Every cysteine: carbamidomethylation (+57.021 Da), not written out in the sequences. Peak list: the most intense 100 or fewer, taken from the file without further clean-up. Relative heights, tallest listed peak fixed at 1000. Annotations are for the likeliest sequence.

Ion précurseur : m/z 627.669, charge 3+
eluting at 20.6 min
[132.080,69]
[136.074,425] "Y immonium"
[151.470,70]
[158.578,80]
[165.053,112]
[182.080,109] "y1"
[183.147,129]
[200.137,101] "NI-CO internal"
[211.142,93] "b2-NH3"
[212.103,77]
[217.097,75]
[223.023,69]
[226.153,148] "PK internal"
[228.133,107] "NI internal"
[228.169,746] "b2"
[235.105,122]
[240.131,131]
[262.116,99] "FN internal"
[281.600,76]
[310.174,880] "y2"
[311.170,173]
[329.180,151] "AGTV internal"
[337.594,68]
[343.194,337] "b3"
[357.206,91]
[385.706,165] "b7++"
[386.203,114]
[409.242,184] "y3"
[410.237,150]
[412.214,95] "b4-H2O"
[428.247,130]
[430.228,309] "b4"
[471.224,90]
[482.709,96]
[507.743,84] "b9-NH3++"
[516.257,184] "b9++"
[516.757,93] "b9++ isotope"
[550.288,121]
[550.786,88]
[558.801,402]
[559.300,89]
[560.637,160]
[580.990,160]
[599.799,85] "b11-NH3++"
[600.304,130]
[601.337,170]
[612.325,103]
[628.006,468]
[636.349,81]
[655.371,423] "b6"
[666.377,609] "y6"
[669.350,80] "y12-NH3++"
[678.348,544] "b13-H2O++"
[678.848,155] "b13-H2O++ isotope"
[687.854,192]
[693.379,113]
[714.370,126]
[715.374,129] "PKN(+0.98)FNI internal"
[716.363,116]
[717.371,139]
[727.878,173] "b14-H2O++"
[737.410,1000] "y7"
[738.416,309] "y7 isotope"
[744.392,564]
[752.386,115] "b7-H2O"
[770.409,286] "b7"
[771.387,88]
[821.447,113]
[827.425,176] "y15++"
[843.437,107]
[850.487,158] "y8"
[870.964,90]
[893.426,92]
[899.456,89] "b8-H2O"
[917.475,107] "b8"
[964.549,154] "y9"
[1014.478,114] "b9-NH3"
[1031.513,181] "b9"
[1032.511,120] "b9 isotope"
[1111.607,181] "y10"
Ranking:
  KVDSPKN(+0.98)FNIAGTVVKY: 95%
Modified residues: deamidation on N7
Theoretical neutral mass: 1880.0044 Da
Organism: Mus musculus
Order not shown by the fragments: K1-V2, P5-K6, G12-V14

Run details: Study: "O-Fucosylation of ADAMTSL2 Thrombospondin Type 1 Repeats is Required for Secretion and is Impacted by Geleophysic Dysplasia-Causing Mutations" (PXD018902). Origin (species): Mus musculus. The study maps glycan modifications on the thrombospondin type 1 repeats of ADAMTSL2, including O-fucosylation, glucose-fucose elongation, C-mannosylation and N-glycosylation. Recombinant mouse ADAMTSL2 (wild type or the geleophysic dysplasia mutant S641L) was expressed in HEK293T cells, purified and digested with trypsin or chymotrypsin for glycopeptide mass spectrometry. The digest was prepared with chymotrypsin. The instrument was Q Exactive, and the fragmentation method was HCD.